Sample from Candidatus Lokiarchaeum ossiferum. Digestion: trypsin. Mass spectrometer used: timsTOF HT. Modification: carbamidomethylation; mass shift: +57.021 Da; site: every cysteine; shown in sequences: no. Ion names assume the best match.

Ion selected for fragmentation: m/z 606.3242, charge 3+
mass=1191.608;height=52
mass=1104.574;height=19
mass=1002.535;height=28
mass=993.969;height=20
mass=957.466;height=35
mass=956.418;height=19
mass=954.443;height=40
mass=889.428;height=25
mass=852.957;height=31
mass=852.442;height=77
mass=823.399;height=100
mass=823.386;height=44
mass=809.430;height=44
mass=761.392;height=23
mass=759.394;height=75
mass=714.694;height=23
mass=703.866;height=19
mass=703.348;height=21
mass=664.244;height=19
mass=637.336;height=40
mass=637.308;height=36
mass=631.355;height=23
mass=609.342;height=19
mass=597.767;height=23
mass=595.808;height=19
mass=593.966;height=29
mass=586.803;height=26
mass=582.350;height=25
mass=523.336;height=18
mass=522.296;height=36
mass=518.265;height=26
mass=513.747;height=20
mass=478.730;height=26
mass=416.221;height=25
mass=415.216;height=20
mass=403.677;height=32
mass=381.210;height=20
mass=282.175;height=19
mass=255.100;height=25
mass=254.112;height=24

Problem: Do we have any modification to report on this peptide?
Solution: No, none to report.

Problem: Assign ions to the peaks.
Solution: y3 (381.21), y4 (518.27), y5 (631.36), y7 (889.43), y8 (1002.54), y10²⁺ (595.81), y13²⁺ (759.39), y15²⁺ (852.44), y10-H2O²⁺ (586.80), int. SVID (415.22)

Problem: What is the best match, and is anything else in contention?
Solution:
- ISVIDVSTLEEIHSFK 99%

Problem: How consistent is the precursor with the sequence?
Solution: Theory gives m/z 606.3279; the error is then -6.1 ppm.